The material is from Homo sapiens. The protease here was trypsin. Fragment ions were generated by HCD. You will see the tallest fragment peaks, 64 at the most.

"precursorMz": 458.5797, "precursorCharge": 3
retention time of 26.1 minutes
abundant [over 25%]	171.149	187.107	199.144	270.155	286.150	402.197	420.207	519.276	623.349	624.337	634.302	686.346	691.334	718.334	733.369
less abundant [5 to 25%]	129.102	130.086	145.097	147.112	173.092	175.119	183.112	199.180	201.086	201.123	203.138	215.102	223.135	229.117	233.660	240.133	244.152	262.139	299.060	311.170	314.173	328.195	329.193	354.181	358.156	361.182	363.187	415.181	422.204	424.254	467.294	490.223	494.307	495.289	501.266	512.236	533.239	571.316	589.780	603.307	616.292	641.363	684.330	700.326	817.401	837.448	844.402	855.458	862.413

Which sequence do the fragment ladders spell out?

The precursor m/z of 458.5797 at charge 3+ translates to a neutral mass of 1372.717 Da.

The y series goes from the C-terminus, and its starting value is water plus a proton (19.018):
y1 147.112: +128.094 = K
y2 262.139: +115.027 = D
y3 363.187: +101.048 = T
y4 420.207: +57.020 = G
y5 519.276: +99.069 = V
y6 634.302: +115.026 = D
y7 733.369: +99.067 = V
y8 862.413: +129.044 = E
From: last y ion; to: whole peptide (MH+); difference: 511.31 = a gap, left open

b ladder (N-terminus first), start = proton (1.007):
b 328.195: +327.188 = a gap, left open
b 641.363: +313.168 = a gap, left open
b 855.458: +214.095 = perhaps D + V (order unknown)

Across the two ladders, b 328.195 to the complement of y 862.413: 184.12 = perhaps A + L/I (order unknown)

Reading, N- to C-terminus: <327.188><184.12>EVDVGTDK (unresolved stretches are given as masses).

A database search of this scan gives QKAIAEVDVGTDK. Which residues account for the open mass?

QKA accounts for the 327.188 gap (calc. 327.191).
IA accounts for the 184.12 gap (calc. 184.121).
The whole peptide comes to 1372.720 Da, against 1372.717 measured.

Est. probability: 0.99
Peaks accounted for: 129.102 -> y1-H2O | 130.086 -> y1-NH3 | 147.112 -> y1 | 173.092 -> y3-H2O^2+ | 187.107 -> internal VD-CO | 201.086 -> internal AE | 201.123 -> internal EV-CO | 215.102 -> internal VD | 229.117 -> internal EV | 240.133 -> b2-NH3 | 262.139 -> y2 | 311.170 -> b3-NH3 | 314.173 -> internal IAE | 328.195 -> b3 | 363.187 -> y3 | 402.197 -> y4-H2O | 415.181 -> internal AEVD | 420.207 -> y4 | 424.254 -> b4-NH3 | 494.307 -> b5-H2O | 495.289 -> b5-NH3 | 501.266 -> y5-H2O | 519.276 -> y5 | 616.292 -> y6-H2O | 624.337 -> b6-NH3 | 634.302 -> y6 | 641.363 -> b6 | 733.369 -> y7 | 837.448 -> b8-H2O | 844.402 -> y8-H2O | 855.458 -> b8 | 862.413 -> y8